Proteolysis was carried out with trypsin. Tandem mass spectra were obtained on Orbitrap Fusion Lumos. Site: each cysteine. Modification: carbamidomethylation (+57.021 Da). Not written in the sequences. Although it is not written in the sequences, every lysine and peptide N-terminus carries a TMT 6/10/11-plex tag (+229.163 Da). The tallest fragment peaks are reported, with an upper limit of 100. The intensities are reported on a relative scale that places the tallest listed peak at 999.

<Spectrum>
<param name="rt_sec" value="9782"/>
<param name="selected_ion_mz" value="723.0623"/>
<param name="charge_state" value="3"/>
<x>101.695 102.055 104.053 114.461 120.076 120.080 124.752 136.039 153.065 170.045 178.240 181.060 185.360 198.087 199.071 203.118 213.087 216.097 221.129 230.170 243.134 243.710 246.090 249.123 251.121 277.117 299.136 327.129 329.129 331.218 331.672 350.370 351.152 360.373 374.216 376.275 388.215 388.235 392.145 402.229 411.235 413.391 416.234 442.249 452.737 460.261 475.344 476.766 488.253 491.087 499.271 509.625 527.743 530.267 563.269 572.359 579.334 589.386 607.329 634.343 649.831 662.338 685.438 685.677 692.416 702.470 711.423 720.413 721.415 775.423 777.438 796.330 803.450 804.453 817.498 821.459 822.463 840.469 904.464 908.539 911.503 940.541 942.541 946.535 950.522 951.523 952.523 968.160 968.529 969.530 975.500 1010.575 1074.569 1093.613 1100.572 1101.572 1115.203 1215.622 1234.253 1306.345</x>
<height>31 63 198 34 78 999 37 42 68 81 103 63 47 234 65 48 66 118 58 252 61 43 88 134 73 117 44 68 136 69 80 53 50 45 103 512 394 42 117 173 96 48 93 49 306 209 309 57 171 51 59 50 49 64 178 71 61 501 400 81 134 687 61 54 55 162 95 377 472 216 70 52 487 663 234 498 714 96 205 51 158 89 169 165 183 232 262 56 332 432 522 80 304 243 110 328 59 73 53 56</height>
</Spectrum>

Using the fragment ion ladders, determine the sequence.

With m/z 723.0623 and charge 3+, the precursor has a neutral mass of 2166.165 Da.

In the y series, reading runs from the C-terminus and begins at water plus a proton (19.018):
y1 376.275: +357.257 = K(+229.16)
y2 475.344: +99.069 = V
y3 589.386: +114.042 = N
y4 702.470: +113.084 = L/I
y5 817.498: +115.028 = D
y6 946.535: +129.037 = E
y7 1093.613: +147.078 = F
Taking the last y ion from MH+ leaves 1073.56 = residues left unassigned

We read the b series from the N-terminus, starting from a proton (1.007):
b? 416.234: +415.227 = tentatively W, or A + D, or E + G, after taking off the terminal +229.16, order unknown
b? 563.269: +147.035 = M(+15.99)
b? 662.338: +99.069 = V
b? 775.423: +113.085 = L/I
b? 904.464: +129.041 = E
b? 975.500: +71.036 = A
b? 1074.569: +99.069 = V

Partial sequence: [415.227 Da]M(+15.99)VLEAVFEDLNVK. Read L as L or I.

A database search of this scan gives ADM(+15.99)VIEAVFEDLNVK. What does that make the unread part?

415.227 = (+229.16)-AD (calculated 415.227)
Peptide mass: 2166.165 Da (calculated).

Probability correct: 99%
Marked peaks: 376.275 is y1, 475.344 is y2, 589.386 is y3, 702.470 is y4, 817.498 is y5, 946.535 is y6, 1093.613 is y7, 416.234 is b2, 563.269 is b3, 662.338 is b4, 775.423 is b5, 904.464 is b6, 975.500 is b7, 1074.569 is b8, 572.359 is y3-NH3, 685.438 is y4-NH3, 499.271 is b3-CH4SO, 711.423 is b5-CH4SO, 840.469 is b6-CH4SO, 911.503 is b7-CH4SO, 1010.575 is b8-CH4SO, 388.235 is a2, 634.343 is a4, 392.145 is int(FED), 102.055 is E immonium, 104.053 is M immonium, 120.080 is F immonium, 230.170 is cleaved tag